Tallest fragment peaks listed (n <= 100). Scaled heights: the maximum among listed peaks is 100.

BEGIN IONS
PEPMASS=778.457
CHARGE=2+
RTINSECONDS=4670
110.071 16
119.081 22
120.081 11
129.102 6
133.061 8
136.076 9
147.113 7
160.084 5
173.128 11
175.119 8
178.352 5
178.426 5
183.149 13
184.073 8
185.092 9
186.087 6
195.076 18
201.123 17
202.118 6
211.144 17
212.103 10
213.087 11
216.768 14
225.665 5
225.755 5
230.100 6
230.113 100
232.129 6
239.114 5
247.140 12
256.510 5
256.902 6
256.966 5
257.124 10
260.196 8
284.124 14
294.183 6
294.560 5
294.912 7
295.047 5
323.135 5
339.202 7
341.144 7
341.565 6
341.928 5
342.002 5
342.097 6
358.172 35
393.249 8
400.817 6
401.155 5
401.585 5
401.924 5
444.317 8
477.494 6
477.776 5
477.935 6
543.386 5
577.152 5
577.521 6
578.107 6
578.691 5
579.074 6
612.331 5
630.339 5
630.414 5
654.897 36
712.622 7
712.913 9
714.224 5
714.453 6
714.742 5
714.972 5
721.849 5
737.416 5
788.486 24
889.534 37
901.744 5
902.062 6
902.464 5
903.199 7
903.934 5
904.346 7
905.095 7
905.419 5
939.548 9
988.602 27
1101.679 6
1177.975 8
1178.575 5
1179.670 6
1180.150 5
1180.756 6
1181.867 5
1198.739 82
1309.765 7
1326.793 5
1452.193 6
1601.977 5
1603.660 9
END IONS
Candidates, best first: {"TQQPIVTGTSVLALK": "99%"}
Elemental formula: C69H122N18O22 | Calculated monoisotopic mass: 1554.8981 Da | Intensity explained: 50% | Backbone bonds with an ion: 11 of 14 | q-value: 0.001 | Taxon: Phaffia rhodozyma | Peptide ends: one end was not made by the enzyme
Peaks accounted for: 230.11 (b2) | 1198.74 (y12) | 889.53 (y9) | 654.90 (y13-H2O(2+)) | 358.17 (b3) | 988.60 (y10) | 788.49 (y8) | 201.12 (internal VT) | 211.14 (internal PI) | 183.15 (internal PI-CO) | 213.09 (b2-NH3) | 173.13 (internal VT-CO) | 212.10 (b2-H2O) | 257.12 (internal QQ) | 260.20 (y2) | 444.32 (y4) | 1309.77 (y13-NH3) | 341.14 (b3-NH3) | 339.20 (internal QPI) | 147.11 (y1) | 129.10 (y1-H2O) | 1101.68 (y11) | 202.12 (a2) | 630.41 (y6) | 1326.79 (y13) | 543.39 (y5)

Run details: The sample was sourced from Phaffia rhodozyma. The sample: strain: CBS 6938; material: cells; time: 12 h culture; extract: K-ε-GG ubiquitin remnant peptide enrichment. Protein digestion was performed with trypsin. Peptides were fragmented with HCD and the spectra were recorded on Q Exactive HF-X.